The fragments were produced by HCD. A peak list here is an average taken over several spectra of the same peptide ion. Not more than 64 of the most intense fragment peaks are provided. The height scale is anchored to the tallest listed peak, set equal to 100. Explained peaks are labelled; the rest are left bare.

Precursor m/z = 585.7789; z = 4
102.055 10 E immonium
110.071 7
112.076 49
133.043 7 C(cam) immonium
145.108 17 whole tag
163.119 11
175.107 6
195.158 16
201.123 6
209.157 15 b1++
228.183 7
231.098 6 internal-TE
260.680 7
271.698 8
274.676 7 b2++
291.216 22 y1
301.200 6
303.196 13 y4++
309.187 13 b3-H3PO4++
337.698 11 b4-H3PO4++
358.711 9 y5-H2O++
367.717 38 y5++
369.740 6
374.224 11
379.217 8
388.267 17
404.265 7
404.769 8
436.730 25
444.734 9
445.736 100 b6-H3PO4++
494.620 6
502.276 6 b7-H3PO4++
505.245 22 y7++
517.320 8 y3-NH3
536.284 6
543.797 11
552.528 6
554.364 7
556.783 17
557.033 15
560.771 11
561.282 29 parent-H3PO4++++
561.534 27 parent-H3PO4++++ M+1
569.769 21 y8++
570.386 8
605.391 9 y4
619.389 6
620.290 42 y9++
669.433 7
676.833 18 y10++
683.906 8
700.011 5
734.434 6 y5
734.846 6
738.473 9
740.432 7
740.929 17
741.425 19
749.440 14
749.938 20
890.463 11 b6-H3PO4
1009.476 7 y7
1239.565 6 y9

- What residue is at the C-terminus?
  Lysine [K].

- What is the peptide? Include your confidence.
  - [+144.1021]-K[+144.1021]MS[+79.9663]GTDLTEC[+57.0215]DEASRK[+144.1021]	0.98

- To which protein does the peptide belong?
  Regulator of G-protein signaling 3 (Rgs3, Q9DC04), residues 774 to 789.

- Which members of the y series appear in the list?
  y1, y4, y5, y7, y8, y9 and y10.

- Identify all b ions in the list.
  b1 and b2.

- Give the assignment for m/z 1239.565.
  The peak at m/z 1239.565 belongs to y9, i.e. the last 9 residues (TECDEASRK), charge 1+.